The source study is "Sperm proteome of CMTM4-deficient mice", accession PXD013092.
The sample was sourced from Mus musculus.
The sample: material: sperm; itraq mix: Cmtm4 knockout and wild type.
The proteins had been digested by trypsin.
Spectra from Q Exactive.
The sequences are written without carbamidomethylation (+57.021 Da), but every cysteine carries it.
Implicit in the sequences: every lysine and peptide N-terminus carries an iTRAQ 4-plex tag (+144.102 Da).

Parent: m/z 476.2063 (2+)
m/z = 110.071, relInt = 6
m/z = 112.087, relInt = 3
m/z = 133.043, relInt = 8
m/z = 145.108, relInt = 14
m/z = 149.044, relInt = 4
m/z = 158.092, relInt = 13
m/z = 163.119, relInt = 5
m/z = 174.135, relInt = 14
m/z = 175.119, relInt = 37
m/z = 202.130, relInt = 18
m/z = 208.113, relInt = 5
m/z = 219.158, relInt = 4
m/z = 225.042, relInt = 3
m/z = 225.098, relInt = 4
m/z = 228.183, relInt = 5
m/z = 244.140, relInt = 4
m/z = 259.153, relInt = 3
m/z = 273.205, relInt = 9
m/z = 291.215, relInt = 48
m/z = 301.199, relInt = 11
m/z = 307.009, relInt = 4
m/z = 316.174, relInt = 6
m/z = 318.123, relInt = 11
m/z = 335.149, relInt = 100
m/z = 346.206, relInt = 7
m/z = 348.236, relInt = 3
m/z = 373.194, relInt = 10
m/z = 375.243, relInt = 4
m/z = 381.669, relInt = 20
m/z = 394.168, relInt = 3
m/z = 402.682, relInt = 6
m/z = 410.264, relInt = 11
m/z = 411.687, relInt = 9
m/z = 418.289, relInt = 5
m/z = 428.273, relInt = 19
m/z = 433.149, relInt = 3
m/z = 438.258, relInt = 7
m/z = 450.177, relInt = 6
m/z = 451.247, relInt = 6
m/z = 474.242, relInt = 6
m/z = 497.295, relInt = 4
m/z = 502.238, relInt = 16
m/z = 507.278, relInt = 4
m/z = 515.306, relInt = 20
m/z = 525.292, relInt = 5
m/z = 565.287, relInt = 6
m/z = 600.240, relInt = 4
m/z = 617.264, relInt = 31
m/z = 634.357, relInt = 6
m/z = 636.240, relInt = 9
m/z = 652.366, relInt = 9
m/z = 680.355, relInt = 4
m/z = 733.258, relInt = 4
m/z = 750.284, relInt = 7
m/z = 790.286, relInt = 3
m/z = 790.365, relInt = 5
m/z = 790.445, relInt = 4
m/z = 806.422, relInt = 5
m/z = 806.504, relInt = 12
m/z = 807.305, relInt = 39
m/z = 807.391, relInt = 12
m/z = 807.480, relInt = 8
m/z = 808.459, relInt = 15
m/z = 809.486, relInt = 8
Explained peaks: y1 175.119, y2 335.149, y3 450.177, y5 636.240, y6 750.284, b1 202.130, b2 316.174, b3 373.194, b4 502.238, b5 617.264, y1-17 158.092, y2-17 318.123, y3-17 433.149, y6-17 733.258, b5-17 600.240, a1 174.135, a4 474.242, Imm-R-17 112.087, Imm-C(cam) 133.043, whole tag 145.108
Leading candidate: GNGEDCR
Confidence: very high, 99%
Also possible: none
Formula: C32[13C]3H58N13[15N]O15S
Monoisotopic mass: 950.3998 Da
Mass error: -1.8 ppm
Share of listed intensity explained: 45%
Bonds covered: 6 of 6
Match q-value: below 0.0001
Protein match: A-kinase anchor protein 4 (Akap4, Q60662)
Location: 287-293
Order taken from the database: none